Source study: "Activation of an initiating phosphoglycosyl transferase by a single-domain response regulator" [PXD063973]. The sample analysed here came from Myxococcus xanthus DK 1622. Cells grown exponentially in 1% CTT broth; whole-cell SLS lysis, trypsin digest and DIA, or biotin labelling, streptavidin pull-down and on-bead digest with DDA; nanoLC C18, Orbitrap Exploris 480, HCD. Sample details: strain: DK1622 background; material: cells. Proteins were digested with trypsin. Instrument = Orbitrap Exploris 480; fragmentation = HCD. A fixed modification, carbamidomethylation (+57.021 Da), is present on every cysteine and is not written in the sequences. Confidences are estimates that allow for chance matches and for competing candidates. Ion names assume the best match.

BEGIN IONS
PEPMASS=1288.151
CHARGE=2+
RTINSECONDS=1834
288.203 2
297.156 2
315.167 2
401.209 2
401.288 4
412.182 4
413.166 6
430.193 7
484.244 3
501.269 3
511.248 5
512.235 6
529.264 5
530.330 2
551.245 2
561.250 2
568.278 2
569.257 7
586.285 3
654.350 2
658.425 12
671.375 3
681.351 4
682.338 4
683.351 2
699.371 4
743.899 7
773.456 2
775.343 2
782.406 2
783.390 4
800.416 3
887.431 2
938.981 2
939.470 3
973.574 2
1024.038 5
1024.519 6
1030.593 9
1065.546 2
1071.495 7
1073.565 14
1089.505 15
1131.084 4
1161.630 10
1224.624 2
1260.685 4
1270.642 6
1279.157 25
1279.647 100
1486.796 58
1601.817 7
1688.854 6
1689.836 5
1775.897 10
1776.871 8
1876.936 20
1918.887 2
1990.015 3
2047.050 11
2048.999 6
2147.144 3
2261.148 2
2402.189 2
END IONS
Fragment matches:
1279.65	precursor-NH3++
1486.80	y13
1279.16	precursor-H2O++
1876.94	y17
1089.51	b11
1073.57	y20++
658.43	y5
2047.05	y19
1775.90	y16
1161.63	y10
1030.59	y9
569.26	b6-NH3
1601.82	y14
430.19	b4
743.90	y13++
1071.50	b11-H2O
1688.85	y15
413.17	b4-NH3
512.24	b5-NH3
1024.04	y19++
529.26	b5
511.25	b5-H2O
699.37	b7
1260.69	y11
682.34	b7-NH3
1131.08	y21++
401.29	y3
412.18	b4-H2O
783.39	b8-NH3
681.35	b7-H2O
586.29	b6
501.27	a5
1990.02	y18
800.42	b8
671.38	a7
773.46	y6
530.33	y4
782.41	b8-H2O
938.98	y17++
568.28	b6-H2O
973.57	y8
297.16	b3-H2O
2261.15	y21
315.17	b3
288.20	y2
Ranking:
- QSVDVGITSSDPEVMGSLDKELIR (confident)
Modified residues: none | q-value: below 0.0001 | Protein: FHA domain/TonB domain protein (MXAN_4867, Q1D2U8) | Residues: 527-550 | Organism: Myxococcus xanthus | Residues the ladder does not order: Q1-V3, P12-E13, S17-L18, I23-R24